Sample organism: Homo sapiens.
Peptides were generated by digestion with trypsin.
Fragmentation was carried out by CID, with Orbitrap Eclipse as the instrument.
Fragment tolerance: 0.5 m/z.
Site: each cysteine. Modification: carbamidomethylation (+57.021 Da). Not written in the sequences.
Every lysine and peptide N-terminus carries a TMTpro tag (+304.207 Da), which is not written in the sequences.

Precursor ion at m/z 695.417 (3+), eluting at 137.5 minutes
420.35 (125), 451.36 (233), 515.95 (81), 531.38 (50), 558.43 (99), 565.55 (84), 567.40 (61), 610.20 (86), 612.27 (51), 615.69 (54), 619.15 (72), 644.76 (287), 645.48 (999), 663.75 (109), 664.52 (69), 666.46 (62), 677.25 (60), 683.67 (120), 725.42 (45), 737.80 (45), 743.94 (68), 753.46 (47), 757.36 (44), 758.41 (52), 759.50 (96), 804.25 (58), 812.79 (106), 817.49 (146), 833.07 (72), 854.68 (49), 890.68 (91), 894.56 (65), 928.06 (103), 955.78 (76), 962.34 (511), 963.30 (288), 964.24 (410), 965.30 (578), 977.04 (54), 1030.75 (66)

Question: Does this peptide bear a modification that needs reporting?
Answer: None.

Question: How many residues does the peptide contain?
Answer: The peptide has 9 residues.

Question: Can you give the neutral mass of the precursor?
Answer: Computed: 2083.229 Da. Method: (m/z − 1.00728) × 3.

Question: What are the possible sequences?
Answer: DFWTTVFKK 99%

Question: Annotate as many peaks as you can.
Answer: 451.36: y1 +K | 1030.75: y3 +FK | 515.95: y3(2+) | 565.55: y4(2+) +V | 666.46: y6(2+) +TT | 759.50: y7(2+) +W | 833.07: y8(2+) +F | 420.35: b1 +D | 567.40: b2 +F | 753.46: b3 +W | 854.68: b4 +T | 817.49: b8(2+) | 725.42: a3

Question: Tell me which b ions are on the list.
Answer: b1, b2, b3, b4 and b8.

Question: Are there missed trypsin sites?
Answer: missed=1; after K8.